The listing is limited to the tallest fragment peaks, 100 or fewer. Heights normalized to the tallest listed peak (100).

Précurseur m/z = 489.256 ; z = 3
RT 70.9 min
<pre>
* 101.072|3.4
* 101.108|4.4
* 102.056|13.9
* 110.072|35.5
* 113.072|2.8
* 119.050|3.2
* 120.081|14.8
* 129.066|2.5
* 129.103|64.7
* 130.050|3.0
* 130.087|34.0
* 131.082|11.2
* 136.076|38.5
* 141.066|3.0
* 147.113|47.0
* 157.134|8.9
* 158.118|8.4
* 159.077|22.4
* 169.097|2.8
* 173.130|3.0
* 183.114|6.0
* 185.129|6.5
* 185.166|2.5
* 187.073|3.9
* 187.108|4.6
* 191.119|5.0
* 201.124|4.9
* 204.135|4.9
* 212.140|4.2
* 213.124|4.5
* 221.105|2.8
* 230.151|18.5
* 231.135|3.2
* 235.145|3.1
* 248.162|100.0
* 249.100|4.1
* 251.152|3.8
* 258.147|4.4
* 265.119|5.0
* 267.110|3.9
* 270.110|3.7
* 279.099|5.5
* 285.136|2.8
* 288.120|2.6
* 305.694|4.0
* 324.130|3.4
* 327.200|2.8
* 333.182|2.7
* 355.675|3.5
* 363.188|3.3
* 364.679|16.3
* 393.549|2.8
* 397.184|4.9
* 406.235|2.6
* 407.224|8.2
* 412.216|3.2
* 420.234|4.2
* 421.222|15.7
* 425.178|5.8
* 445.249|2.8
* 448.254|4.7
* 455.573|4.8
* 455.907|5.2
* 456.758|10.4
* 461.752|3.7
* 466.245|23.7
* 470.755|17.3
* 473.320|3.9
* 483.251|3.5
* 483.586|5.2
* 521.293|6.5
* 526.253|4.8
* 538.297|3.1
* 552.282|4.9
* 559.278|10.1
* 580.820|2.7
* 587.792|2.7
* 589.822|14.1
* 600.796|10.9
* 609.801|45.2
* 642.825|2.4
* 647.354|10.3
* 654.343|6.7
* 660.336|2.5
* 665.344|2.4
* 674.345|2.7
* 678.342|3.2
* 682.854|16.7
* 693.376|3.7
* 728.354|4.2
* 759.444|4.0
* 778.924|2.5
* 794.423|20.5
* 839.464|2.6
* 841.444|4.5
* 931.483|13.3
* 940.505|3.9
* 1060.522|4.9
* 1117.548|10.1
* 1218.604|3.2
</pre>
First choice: TGEHFRLVYDTK
ID confidence: medium, 80%
Competing matches: TGEHFRLVYN[Deamidated]TK - very low, 10%
The fragments do not clearly separate these candidates.
Fragment assignments, assuming the first: 101.108 [immonium K], 102.056 [immonium E], 110.072 [immonium H], 120.081 [immonium F], 129.103 [y1-H2O], 130.087 [y1-NH3], 131.082 [a2], 136.076 [immonium Y], 141.066 [b2-H2O], 147.113 [y1], 159.077 [b2], 187.073 [internal-GE], 230.151 [y2-H2O], 231.135 [y2-NH3], 248.162 [y2], 249.100 [internal-EH-H2O], 267.110 [internal-EH], 270.110 [b3-H2O], 279.099 [internal-YD], 285.136 [internal-HF], 288.120 [b3], 324.130 [internal-GEH], 355.675 [b6-H2O 2+], 363.188 [y3], 364.679 [b6 2+], 393.549 [y9 3+], 397.184 [a4], 412.216 [b7-H2O 2+], 421.222 [b7 2+], 425.178 [b4], 455.573 [y11 3+], 455.907 [y11 3+ isotope], 461.752 [b8-H2O 2+], 470.755 [b8 2+], 483.251 [prec-H2O 3+], 483.586 [prec-H2O 3+ isotope], 521.293 [y8 2+], 526.253 [y4], 552.282 [b9 2+], 580.820 [y9-H2O 2+], 589.822 [y9 2+], 600.796 [b10-H2O 2+], 609.801 [b10 2+], 654.343 [y10 2+], 674.345 [y11-NH3 2+], 682.854 [y11 2+], 728.354 [b6], 940.505 [b8], 1218.604 [b10]

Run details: Species sampled: Homo sapiens. The sample: method: Q Exactive, LC-MS/MS. Proteins were digested with trypsin. The data were collected using HCD fragmentation.